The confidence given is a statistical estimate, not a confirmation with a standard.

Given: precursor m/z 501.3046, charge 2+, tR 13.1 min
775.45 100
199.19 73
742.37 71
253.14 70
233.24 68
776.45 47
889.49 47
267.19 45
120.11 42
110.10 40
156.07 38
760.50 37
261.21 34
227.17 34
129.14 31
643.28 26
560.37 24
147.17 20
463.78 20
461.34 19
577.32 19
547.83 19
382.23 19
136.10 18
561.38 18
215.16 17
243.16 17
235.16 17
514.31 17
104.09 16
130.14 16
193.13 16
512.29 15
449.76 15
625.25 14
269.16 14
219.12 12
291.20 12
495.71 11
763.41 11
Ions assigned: 129.14 is y1-H2O+ | 147.17 is y1+ | 199.19 is a2+ | 227.17 is b2+ | 291.20 is y3+ | 461.34 is y5+ | 560.37 is y6+ | 775.45 is y8+ | 776.45 is y8+ iso1
Candidate peptides:
#1 IISQVGLSGK [very high]
PTMs: none | Precursor mass error: +2.9 ppm | Bond coverage: 5 of 9 | Protein match: ABC transporter related (Nmar_0874, A9A1D5) | Protein's organism: Nitrosopumilus maritimus | Residues whose order the peaks leave open: S3-Q4, G6-L7, S8-G9

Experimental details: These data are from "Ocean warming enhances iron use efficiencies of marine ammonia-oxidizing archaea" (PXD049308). The sample derives from Nitrosopumilus maritimus SCM1. Sample details: strain: SCM1; material: whole cells; medium: trace metal clean medium with 1 mM ammonia. Proteins were cut into peptides with trypsin. Acquired on Orbitrap Fusion. Fragment tolerance: 0.5 m/z.